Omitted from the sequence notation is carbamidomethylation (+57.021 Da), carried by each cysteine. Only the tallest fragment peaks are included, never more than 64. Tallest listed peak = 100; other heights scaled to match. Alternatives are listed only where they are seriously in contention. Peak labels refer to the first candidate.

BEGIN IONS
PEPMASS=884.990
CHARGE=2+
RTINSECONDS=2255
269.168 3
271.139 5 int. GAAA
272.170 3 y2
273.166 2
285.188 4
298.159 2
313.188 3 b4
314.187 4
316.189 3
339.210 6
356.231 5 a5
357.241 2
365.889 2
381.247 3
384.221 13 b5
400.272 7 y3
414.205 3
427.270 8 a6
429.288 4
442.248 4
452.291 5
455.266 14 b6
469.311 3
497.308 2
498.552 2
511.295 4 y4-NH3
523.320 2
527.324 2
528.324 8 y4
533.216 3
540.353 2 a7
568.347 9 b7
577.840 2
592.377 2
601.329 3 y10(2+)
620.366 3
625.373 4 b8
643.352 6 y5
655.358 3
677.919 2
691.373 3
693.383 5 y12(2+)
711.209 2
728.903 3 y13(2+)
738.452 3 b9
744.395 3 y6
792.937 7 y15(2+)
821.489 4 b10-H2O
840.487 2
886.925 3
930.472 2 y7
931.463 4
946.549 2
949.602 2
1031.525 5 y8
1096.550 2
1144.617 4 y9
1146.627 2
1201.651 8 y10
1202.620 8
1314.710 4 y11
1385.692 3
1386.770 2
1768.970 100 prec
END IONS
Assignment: ALGAAALGLTWTDQKPR (99%)
Calculated mass: 1767.9632 Da; Matched intensity: 70%; Bonds covered: 13 of 16; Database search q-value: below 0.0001; From protein: tRNA(Ile)-lysidine synthase (tilS, Q9A3H7); Stretches of unproven order: A1-L2, G3-A4, P16-R17

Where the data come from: Taxonomy: Caulobacter vibrioides NA1000. Sample conditions: strain: NA1000; material: whole cells. The peptides come from proteins digested with trypsin. Spectra from timsTOF Pro.